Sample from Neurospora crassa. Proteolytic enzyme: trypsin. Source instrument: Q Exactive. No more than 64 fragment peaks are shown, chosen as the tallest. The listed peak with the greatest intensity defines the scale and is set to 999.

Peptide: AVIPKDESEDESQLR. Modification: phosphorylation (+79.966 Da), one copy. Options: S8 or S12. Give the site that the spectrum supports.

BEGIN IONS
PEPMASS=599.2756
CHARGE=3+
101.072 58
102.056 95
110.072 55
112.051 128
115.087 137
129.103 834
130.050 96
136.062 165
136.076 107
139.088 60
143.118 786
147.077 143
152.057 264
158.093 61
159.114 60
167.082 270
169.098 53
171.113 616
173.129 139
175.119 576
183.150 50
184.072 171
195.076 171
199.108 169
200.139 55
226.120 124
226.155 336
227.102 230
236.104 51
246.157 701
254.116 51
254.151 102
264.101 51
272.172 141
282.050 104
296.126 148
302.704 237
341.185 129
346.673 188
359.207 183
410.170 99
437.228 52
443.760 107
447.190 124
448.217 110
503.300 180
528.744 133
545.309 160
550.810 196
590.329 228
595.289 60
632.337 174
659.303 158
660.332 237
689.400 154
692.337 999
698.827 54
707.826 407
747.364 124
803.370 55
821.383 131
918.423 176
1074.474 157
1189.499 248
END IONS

The answer is S8, corresponding to AVIPKDES[+79.9663]EDESQLR. Take y5 at 632.337 and y6 at 747.364: this evidence fits S8 and not S12.

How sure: very high, 99%
Peaks accounted for:
- 101.072: immonium Q
- 102.056: immonium E
- 143.118: a2
- 158.093: y1-NH3
- 171.113: b2
- 175.119: y1
- 341.185: int. PKD
- 632.337: y5
- 659.303: y11-H3PO4^2
- 707.826: y12-H3PO4^2
- 747.364: y6
- 1074.474: y9-H3PO4
- 1189.499: y10-H3PO4